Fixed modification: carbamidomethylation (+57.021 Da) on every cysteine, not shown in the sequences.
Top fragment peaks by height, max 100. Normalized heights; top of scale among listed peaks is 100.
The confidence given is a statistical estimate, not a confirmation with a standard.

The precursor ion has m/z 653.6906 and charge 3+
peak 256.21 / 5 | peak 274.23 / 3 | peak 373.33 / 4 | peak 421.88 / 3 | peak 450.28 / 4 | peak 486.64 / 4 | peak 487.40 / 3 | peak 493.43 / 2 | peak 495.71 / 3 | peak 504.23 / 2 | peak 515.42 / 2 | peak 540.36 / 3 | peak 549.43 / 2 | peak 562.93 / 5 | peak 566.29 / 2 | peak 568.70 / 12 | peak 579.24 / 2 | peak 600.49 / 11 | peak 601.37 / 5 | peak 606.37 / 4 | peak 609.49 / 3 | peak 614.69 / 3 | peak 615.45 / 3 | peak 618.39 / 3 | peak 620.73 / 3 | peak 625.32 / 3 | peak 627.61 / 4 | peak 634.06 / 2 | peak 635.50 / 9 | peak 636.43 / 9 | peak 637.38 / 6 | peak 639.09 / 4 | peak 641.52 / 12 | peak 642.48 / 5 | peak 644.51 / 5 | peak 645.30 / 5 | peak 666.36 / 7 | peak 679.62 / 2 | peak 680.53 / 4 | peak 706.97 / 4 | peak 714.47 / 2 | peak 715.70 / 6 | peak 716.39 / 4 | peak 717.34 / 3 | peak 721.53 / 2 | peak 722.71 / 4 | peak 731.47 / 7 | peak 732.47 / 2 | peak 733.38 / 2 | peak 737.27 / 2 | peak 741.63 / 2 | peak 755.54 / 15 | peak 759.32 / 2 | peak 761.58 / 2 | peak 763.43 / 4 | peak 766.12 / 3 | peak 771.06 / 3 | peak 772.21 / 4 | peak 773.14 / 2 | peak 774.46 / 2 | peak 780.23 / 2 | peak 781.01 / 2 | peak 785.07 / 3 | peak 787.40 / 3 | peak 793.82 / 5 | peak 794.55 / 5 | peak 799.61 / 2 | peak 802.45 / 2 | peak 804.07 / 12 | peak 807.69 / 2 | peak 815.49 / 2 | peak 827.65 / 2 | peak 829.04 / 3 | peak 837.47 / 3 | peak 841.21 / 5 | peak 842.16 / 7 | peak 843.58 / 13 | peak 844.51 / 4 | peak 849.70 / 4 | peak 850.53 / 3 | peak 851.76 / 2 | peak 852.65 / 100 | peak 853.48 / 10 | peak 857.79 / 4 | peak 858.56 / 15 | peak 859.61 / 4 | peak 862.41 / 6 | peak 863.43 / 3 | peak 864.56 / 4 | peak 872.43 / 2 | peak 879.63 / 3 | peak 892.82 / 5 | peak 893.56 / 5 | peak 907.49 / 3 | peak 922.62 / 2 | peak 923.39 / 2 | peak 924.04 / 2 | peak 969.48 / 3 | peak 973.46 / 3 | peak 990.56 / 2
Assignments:
ion	m/z
y3	373.33
y5	600.49
y8	990.56
y13^2	755.54
y14^2	804.07
y15^2	852.65
b5	450.28
b7	644.51
b16^2 or y15-H2O^2	843.58
y5 iso1	601.37
Likeliest peptide: AALPPPPDPLQMMNLVVR
Confidence: 0.99
Other possibilities: none in contention
Modified residues: none | Precursor mass error: +0.9 ppm | Share of listed intensity explained: 33% | Backbone bonds with an ion: 7 of 17 | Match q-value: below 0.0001 | Order not fixed by the main ion series: A1-L3, D8-L10, Q11-M13, N14-L15, V16-R18

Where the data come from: Sample source (organism): Magallana gigas. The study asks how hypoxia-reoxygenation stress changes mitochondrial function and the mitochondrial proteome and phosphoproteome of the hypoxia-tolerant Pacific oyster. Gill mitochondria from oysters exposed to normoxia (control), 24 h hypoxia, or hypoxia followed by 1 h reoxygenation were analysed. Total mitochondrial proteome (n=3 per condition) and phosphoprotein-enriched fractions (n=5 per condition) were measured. Experimental condition: material: gill mitochondria; extract: phosphoprotein-enriched mitochondrial proteins. Digestion protease: trypsin. Fragment tolerance: 0.5 m/z.